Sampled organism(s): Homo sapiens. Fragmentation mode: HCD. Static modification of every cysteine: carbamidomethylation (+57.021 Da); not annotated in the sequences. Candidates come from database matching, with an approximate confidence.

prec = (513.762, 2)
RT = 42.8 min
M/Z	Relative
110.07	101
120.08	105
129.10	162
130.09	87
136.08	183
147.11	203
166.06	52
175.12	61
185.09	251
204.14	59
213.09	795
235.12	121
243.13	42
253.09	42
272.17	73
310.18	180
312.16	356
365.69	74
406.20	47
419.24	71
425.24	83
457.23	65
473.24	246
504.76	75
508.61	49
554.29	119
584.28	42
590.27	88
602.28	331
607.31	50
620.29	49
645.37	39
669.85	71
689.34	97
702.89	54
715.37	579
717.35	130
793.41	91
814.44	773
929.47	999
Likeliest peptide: PDVLEYYK
Match probability: 99%
Calculated mass: 1025.5070 Da; Backbone bonds with an ion: 7 of 7; Observed mass: 1025.509 Da; Residues the ladder does not order: none
Peak annotations:
* 129.10 = y1-H2O
* 130.09 = y1-NH3
* 136.08 = imm Y
* 147.11 = y1
* 185.09 = a2
* 213.09 = b2
* 243.13 = int(LE)
* 310.18 = y2
* 312.16 = b3
* 406.20 = int(LEY)
* 425.24 = b4
* 457.23 = int(DVLE)
* 473.24 = y3
* 504.76 = precursor-H2O 2+
* 554.29 = b5
* 584.28 = y4-H2O
* 602.28 = y4
* 715.37 = y5
* 717.35 = b6
* 814.44 = y6
* 929.47 = y7